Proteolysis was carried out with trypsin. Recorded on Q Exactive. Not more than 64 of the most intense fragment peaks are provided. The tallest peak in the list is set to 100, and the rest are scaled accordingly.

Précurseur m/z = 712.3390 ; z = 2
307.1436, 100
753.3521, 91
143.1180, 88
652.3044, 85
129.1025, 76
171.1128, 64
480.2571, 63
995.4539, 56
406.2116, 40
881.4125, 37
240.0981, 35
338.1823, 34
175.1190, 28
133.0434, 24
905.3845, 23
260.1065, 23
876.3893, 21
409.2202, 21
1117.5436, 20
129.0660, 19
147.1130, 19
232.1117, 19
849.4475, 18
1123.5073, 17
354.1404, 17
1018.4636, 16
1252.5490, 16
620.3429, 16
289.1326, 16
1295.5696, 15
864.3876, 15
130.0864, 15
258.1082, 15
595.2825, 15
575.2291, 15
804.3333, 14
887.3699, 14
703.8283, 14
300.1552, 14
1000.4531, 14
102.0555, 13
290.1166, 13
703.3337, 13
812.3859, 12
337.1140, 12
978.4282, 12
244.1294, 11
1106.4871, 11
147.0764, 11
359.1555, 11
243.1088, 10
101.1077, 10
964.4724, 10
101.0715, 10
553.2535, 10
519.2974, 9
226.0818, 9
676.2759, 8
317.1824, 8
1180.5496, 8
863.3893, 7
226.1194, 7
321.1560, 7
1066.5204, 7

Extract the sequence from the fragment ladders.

From precursor m/z 712.3390 and charge 2+, the neutral mass comes to 1422.663 Da.

y series, C-terminal residue first, counted from water plus a proton (19.018):
y1 147.1130: +128.0952 = K
y2 307.1436: +160.0306 = C(+57.02)
y3 406.2116: +99.0680 = V
y4 519.2974: +113.0858 = L/I
y5 620.3429: +101.0455 = T
y7 849.4475: +229.1046 = a gap, perhaps Q + T
y8 964.4724: +115.0249 = D
y10 1180.5496: +216.0772 = a gap, perhaps D + T, or E + S
y11 1295.5696: +115.0200 = D
Gap from the last y ion to MH+: 128.10 = K

b series, reading in from the N-terminus, initial value a proton (1.007):
b2 244.1294: +243.1221 = a gap, perhaps D + K, or R + S
b3 359.1555: +115.0261 = D
b5 575.2291: +216.0736 = a gap, perhaps D + T, or E + S
b6 676.2759: +101.0468 = T
b7 804.3333: +128.0574 = Q
b8 905.3845: +101.0512 = T
b9 1018.4636: +113.0791 = L/I
b10 1117.5436: +99.0800 = V
Beyond the last b ion, up to the whole peptide (MH+, less water): 288.12 = a gap, perhaps C(+57.02) + K

Joining the ladders at b 359.1555 and y 964.4724: 101.05 = T

Calculated mass 1422.666 Da; matched peptide KDDTDTQTIVC(cam)K. The steps do not tell L from I, so the letters chosen there are not shown by the ladders.

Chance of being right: 0.99
Fragment matches: 147.1130 -> y1; 307.1436 -> y2; 406.2116 -> y3; 519.2974 -> y4; 620.3429 -> y5; 849.4475 -> y7; 964.4724 -> y8; 1180.5496 -> y10; 1295.5696 -> y11; 244.1294 -> b2; 359.1555 -> b3; 575.2291 -> b5; 676.2759 -> b6; 804.3333 -> b7; 905.3845 -> b8; 1018.4636 -> b9; 1117.5436 -> b10; 129.1025 -> y1-H2O; 130.0864 -> y1-NH3; 289.1326 -> y2-H2O; 290.1166 -> y2-NH3; 226.1194 -> b2-H2O; 887.3699 -> b8-H2O; 1000.4531 -> b9-H2O; 101.1077 -> a1; 703.3337 -> precursor-H2O(2+); 703.8283 -> precursor-NH3(2+); 101.0715 -> Imm-Q; 133.0434 -> Imm-C(cam)